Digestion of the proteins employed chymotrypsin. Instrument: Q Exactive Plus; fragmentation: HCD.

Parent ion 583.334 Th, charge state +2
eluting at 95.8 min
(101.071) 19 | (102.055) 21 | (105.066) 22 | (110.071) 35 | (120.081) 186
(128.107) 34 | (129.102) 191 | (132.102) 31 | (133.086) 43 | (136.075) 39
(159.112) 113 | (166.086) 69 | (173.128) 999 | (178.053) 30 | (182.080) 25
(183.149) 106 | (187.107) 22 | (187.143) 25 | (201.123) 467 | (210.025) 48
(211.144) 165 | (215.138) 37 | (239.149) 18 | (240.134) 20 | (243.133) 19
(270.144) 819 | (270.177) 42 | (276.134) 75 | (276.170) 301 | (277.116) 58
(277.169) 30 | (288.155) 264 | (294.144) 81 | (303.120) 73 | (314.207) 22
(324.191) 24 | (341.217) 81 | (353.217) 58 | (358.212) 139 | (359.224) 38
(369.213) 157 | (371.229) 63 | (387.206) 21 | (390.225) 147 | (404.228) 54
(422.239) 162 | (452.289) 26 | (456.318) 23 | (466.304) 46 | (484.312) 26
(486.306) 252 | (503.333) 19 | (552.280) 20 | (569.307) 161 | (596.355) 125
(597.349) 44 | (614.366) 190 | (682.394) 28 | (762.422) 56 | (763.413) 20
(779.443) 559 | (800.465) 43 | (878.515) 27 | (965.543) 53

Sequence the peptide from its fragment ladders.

Charge 2+ and m/z 583.334 put the neutral mass of the precursor at 1164.653 Da.

The y ions, taken from the C-terminus, build up from water plus a proton (19.018):
y1 166.086: +147.068 = F
y2 294.144: +128.058 = Q
y3 422.239: +128.095 = K
y4 569.307: +147.068 = F
y5 682.394: +113.087 = L/I
y6 779.443: +97.049 = P
y7 878.515: +99.072 = V
y8 965.543: +87.028 = S
End of the y ladder to MH+: 200.12 = perhaps L/I + S, or T + V (order unknown)

Beginning at a proton (1.007), read the b ions from the N-terminus:
b2 201.123: +200.116 = perhaps L/I + S, or T + V (order unknown)
b3 288.155: +87.032 = S

Result: {200.116}SVPLFKQF, incomplete where a mass is shown. Leu and Ile weigh the same, so both are written L.

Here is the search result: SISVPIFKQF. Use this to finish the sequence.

- SI: calculated 200.116, observed 200.116
Whole peptide: calculated 1164.654 Da, measured 1164.653.

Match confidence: 99%
Assignments:
y1	166.09
y2	294.14
y3	422.24
y4	569.31
y5	682.39
y6	779.44
y6++	390.23
y7	878.52
y8	965.54
b2	201.12
b3	288.16
y2-H2O	276.13
y2-NH3	277.12
y3-H2O	404.23
y4-NH3	552.28
y6-NH3	762.42
b3-H2O	270.14
b4-H2O	369.21
a2	173.13
internal SV-CO	159.11
internal PI-CO	183.15
internal SV	187.11
internal PI	211.14
internal FK	276.17
internal PIF	358.21
internal PIFK	486.31
internal PIFKQ	614.37
immonium Q	101.07
immonium F	120.08